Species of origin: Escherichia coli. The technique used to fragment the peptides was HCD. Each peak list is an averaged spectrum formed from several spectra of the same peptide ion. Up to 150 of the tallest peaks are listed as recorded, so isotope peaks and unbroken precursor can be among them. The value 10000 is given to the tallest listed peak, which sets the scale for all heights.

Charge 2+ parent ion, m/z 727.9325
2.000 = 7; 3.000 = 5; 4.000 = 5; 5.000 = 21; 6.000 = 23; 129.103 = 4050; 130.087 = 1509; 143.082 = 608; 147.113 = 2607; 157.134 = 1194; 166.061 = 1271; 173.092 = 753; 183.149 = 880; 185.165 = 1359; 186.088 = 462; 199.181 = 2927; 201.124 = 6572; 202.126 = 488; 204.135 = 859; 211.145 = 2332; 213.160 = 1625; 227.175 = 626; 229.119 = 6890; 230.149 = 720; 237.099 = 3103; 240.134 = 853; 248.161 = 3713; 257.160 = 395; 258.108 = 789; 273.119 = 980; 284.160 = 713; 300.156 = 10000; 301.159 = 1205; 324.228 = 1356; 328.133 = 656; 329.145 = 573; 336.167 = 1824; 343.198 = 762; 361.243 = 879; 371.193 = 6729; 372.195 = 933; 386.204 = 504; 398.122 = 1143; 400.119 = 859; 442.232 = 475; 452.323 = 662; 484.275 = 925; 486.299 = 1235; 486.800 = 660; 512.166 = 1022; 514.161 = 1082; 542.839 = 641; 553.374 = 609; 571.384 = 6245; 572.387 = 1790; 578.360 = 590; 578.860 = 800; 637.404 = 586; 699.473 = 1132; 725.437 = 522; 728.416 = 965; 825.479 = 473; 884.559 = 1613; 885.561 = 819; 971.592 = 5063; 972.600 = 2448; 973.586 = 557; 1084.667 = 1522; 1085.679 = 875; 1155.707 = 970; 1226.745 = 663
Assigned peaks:
147.113  y1
248.161  y2
361.243  y3
571.384  y5
699.473  y6
884.559  y8
971.592  y9
486.299  y9++
1084.667  y10
542.839  y10++
1155.707  y11
578.360  y11++
1226.745  y12
229.119  b2
300.156  b3
371.193  b4
484.275  b5
129.103  y1-H2O
130.087  y1-NH3
230.149  y2-H2O
553.374  y5-H2O
201.124  a2
343.198  a4
143.082  AA internal
183.149  PL-CO internal
186.088  GQ internal
199.181  LI-CO internal
211.145  PL internal
227.175  LI internal
257.160  QK internal
273.119  SGQ internal
324.228  PLI internal
386.204  ISGQ internal
452.323  KPLI internal
202.126  a2 iso1
301.159  b3 iso1
372.195  b4 iso1
486.800  y9++ iso1
572.387  y5 iso1
578.860  y11++ iso1
885.561  y8 iso1
972.600  y9 iso1
1085.679  y10 iso1
Putative IDs:
1. DLAAISGQKPLITK 0.99
Modifications: none | Calculated monoisotopic mass: 1453.8504 Da | Matched intensity: 79% | Bond coverage: 10 of 13